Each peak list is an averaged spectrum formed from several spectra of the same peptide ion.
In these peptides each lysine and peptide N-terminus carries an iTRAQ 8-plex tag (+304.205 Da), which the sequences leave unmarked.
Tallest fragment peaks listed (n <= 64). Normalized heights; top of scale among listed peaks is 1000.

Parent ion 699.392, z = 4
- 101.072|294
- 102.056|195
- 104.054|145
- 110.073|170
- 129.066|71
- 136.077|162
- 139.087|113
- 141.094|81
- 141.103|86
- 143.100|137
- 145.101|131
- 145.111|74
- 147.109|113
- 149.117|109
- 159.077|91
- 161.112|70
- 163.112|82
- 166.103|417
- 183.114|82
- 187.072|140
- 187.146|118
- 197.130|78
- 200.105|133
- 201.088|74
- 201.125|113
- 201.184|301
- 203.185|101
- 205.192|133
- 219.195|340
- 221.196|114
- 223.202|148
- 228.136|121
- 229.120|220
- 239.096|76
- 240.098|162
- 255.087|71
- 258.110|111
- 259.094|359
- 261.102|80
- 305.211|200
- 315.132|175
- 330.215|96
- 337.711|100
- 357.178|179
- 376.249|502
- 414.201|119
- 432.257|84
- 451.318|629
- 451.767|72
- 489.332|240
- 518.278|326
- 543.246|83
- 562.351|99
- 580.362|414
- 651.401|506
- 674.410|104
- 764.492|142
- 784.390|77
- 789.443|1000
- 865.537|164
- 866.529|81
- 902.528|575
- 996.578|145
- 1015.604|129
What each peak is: {"451.318": "y(1) +K", "580.362": "y(2) +E", "651.401": "y(3) +A", "764.492": "y(4) +L", "865.537": "y(5) +T", "996.578": "y(6) +M", "376.249": "b(1) +A", "489.332": "b(2) +L", "674.410": "b(4) +NA", "789.443": "b(5) +D", "902.528": "b(6) +L", "1015.604": "b(7) +I", "562.351": "y(2)-H2O", "159.077": "int(AD-CO)", "187.072": "int(AD)", "200.105": "int(AQ)", "201.088": "int(AE)", "201.125": "int(DL-CO)", "228.136": "int(LN)", "229.120": "int(DL)", "240.098": "int(EQ-H2O)", "258.110": "int(EQ)", "315.132": "int(DAQ)", "357.178": "int(QVE)", "414.201": "int(LNAD)", "101.072": "imm(Q)", "102.056": "imm(E)", "104.054": "imm(M)", "305.211": "intact tag", "866.529": "y(5) 13C"}
Rank 1: ALNADLIDAQVEQLMTLAEK (99%)
Modified residues: only the fixed ones
Theoretical neutral mass: 2793.5408 Da
Matched intensity: 61%
Bond coverage: 12 of 19
From protein: Regulator of ribonuclease activity B (rraB, P0AF90)
Position in protein: 84-103

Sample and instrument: The specimen is from Escherichia coli. Fragmentation technique: HCD.